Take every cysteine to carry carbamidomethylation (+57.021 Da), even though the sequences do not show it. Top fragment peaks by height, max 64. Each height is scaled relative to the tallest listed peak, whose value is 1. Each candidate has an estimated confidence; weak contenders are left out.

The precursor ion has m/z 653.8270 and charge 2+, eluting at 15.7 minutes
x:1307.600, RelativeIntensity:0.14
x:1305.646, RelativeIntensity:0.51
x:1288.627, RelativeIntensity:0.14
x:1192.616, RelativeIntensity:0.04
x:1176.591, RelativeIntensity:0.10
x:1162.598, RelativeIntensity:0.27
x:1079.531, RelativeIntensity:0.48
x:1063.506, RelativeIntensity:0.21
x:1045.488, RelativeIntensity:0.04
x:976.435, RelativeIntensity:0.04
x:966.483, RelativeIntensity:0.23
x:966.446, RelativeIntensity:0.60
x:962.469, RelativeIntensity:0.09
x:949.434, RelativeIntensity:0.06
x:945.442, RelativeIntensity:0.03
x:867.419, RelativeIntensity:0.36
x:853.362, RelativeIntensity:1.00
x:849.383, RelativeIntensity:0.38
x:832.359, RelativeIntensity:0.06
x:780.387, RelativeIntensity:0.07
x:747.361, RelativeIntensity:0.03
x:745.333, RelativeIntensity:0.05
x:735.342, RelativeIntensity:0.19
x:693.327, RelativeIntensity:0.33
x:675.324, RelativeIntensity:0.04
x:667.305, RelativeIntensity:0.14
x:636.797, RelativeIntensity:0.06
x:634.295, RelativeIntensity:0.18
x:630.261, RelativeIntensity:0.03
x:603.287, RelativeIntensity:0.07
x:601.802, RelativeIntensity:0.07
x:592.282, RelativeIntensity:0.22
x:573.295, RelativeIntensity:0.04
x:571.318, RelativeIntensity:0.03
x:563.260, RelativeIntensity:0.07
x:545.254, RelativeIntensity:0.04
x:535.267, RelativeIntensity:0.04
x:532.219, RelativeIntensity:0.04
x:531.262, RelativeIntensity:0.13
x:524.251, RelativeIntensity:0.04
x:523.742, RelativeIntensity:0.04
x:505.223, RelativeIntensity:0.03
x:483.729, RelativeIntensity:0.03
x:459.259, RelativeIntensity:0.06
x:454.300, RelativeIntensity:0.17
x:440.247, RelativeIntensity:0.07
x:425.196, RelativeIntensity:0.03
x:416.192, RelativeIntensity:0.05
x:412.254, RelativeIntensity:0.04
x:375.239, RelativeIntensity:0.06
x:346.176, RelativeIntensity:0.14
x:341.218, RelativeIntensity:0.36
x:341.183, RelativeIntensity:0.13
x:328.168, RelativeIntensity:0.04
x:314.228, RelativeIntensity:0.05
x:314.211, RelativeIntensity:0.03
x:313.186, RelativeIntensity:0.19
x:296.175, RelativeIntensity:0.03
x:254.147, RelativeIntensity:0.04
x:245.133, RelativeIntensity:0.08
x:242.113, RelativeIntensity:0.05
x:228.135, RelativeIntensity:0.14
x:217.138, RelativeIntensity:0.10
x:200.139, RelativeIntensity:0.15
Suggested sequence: NILICTGCVTR 90%
Molecular formula: C53H95N17O17S2
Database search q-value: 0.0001
Protein's organism: Akkermansia muciniphila
Observed mass: 1305.639 Da
Annotation: 853.362 y7; 966.446 y8; 1079.531 y9; 341.218 b3; 693.327 y6; 592.282 y5; 454.300 b4; 200.139 a2; 228.135 b2; 531.262 y9-18^2; 375.239 y3; 949.434 y8-17; 675.324 y6-18; 1192.616 y10; 535.267 y4; 483.729 y8^2
Likely interfering peptide: MITLNTAQEMR (2+), giving 245.133 b2; 563.260 y4; 634.295 y5; 735.342 y6; 849.383 y7; 962.469 y8

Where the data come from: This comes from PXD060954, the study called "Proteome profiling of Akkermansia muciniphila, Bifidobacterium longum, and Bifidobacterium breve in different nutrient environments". The origin of the sample is Akkermansia muciniphila ATCC BAA-835. Sample details: strain: ATCC BAA-835; treatment: monoculture; medium: BHI base medium; material: cell pellet; time: 24 h. Digestion protease: trypsin. Recorded on timsTOF Pro.